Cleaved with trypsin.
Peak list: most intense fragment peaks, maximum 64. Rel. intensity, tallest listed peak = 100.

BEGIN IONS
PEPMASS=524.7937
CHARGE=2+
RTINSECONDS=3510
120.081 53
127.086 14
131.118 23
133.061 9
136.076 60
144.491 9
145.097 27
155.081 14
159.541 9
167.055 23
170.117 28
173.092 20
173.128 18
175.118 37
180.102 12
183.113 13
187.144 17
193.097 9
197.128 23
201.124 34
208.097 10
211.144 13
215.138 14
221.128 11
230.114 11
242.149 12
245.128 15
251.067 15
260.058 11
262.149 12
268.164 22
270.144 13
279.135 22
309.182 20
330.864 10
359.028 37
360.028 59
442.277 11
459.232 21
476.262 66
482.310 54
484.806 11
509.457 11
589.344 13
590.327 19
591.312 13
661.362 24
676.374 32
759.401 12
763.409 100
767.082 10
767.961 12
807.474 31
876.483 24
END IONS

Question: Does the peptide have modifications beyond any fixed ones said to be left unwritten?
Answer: None.

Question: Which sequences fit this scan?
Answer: ATISSLPFGR
Match confidence: 0.99
Alternatives: none close

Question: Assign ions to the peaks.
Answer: 763.409 (y7); 476.262 (y4); 120.081 (imm F); 175.118 (y1); 676.374 (y6); 145.097 (a2); 876.483 (y8); 268.164 (b3-H2O); 459.232 (y4-NH3); 173.092 (b2); 155.081 (b2-H2O); 589.344 (y5)

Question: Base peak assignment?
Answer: m/z 763.409 is due to y7, that is, the last 7 residues (SSLPFGR), charge 1+.

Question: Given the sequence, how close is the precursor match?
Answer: theoretical_mz=524.7929; error=+1.5 ppm.

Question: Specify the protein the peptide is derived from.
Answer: Inositol 1,4,5-trisphosphate receptor type 3 (PTSG_06996, F2UDQ9, Salpingoeca rosetta), residues 2228 to 2237.

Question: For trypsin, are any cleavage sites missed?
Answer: None were missed.